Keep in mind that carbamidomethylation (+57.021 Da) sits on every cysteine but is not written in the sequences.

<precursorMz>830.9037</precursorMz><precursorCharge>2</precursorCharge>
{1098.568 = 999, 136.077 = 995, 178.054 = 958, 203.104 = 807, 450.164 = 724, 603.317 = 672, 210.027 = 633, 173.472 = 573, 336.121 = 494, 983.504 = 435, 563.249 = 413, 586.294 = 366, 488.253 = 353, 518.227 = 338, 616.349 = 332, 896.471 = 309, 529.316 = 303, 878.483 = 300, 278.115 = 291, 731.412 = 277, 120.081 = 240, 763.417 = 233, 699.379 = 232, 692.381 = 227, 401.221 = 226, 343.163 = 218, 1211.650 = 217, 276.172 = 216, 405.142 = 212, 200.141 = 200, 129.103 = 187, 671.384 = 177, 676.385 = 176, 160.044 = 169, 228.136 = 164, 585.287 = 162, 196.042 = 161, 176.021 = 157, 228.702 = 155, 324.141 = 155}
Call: DGYNIGYFKPVGFSP (near certain)
Modifications: none; Formula: C80H109N17O22; Matched intensity: 53%; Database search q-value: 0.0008; Residues whose order the peaks leave open: D1-Y3, G6-Y7, P10-F13, S14-P15
Fragment annotation: immonium F at 120.081; immonium Y at 136.077; internal-NI-CO at 200.141; y2 at 203.104; internal-NI at 228.136; internal-FK at 276.172; internal-YN at 278.115; b3 at 336.121; internal-PVGF at 401.221; b4 at 450.164; y5-H2O at 488.253; b5 at 563.249; y6 at 603.317; y7 at 731.412; y8 at 878.483; y10 at 1098.568; y11 at 1211.650

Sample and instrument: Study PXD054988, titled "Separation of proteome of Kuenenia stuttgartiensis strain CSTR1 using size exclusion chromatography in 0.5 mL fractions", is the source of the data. Origin (species): Candidatus Kuenenia stuttgartensis. Conditions of this sample: run type: fraction series; strain: CSTR1; material: cell extract; extract: size exclusion fraction F17 (0.5 mL); fraction: F17. Proteolysis: trypsin. Instrument = Orbitrap Fusion; fragmentation = HCD.